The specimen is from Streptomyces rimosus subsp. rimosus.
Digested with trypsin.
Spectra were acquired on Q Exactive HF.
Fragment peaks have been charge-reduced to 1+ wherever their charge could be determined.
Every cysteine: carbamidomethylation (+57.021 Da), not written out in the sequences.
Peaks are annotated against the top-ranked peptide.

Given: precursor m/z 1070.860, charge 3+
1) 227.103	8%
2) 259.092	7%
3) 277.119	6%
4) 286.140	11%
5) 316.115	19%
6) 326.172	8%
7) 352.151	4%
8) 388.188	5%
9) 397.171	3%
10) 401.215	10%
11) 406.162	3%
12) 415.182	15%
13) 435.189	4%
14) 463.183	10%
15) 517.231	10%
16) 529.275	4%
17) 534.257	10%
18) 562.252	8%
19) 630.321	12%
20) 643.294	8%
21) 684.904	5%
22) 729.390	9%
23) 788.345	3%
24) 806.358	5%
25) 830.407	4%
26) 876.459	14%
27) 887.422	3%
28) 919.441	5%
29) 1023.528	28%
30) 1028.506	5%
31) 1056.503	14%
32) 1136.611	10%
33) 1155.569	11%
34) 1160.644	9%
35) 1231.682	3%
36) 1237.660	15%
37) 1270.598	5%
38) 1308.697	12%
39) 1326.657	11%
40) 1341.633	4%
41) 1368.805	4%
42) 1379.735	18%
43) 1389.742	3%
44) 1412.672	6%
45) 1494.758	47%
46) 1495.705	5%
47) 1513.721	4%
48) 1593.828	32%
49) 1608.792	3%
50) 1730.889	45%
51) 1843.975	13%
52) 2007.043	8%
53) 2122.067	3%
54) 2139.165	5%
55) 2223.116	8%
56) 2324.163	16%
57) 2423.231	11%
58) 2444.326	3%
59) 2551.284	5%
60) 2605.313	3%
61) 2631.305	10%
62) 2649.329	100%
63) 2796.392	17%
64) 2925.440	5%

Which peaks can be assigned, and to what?
401.215 -> y3, 529.275 -> y4, 630.321 -> y5, 729.390 -> y6, 876.459 -> y7, 1023.528 -> y8, 1136.611 -> y9, 1237.660 -> y10, 1308.697 -> y11, 1379.735 -> y12, 1494.758 -> y13, 1593.828 -> y14, 1730.889 -> y15, 1843.975 -> y16, 2007.043 -> y17, 2122.067 -> y18, 2223.116 -> y19, 2324.163 -> y20, 2423.231 -> y21, 2649.329 -> y23, 2796.392 -> y24, 2925.440 -> y25, 286.140 -> b3, 415.182 -> b4, 562.252 -> b5, 788.345 -> b7, 887.422 -> b8, 2631.305 -> y23-H2O, 397.171 -> b4-H2O, 534.257 -> a5, 227.103 -> int(PE), 259.092 -> int(EE), 277.119 -> int(EF), 316.115 -> int(GEE), 326.172 -> int(PEV), 406.162 -> int(EEF), 463.183 -> int(GEEF), 643.294 -> int(PEVTTD)

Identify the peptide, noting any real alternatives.
VGEEFPEVTTDYLHVDAATIFFVTQPER
Match confidence: 99%

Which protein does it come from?
3-isopropylmalate dehydrogenase (leuB, A0ABY3Z2S9), residues 204 to 231.

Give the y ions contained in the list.
y3, y4, y5, y6, y7, y8, y9, y10, y11, y12, y13, y14, y15, y16, y17, y18, y19, y20, y21, y23, y24 and y25.

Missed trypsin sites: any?
None present.

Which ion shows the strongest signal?
m/z 2649.329 is labelled y23, which refers to the last 23 residues (PEVTTDYLHVDAATIFFVTQPER), charge 1+.